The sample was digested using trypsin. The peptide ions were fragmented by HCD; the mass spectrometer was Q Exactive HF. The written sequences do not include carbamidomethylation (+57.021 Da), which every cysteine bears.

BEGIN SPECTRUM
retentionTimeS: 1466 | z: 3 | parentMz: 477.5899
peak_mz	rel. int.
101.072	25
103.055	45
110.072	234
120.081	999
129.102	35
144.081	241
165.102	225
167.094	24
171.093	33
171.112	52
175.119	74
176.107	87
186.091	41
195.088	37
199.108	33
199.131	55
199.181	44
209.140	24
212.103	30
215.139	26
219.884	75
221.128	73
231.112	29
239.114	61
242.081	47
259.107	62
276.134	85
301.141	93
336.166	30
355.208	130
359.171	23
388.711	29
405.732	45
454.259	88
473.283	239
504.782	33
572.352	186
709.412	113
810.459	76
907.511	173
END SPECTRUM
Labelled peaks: 175.119: y1 +R | 473.283: y4 +GLQ | 572.352: y5 +V | 709.412: y6 +H | 355.208: y6 2+ | 810.459: y7 +T | 405.732: y7 2+ | 907.511: y8 +P | 454.259: y8 2+ | 504.782: y9 2+ +T | 276.134: b2 +FQ | 259.107: b2-NH3 | 171.112: internal GL | 199.108: internal TP | 239.114: internal TH | 336.166: internal PTH | 101.072: imm Q | 110.072: imm H | 120.081: imm F
Proposed sequence: FQFTPTHVGLQR
Probability: 0.99
Formula: C66H99N19O17 | Precursor mass error: +0.9 ppm | Intensity explained: 68% | Bond coverage: 8 of 11 | Neutral mass: 1429.748 Da | Residues the ladder does not order: F1-Q2, G9-Q11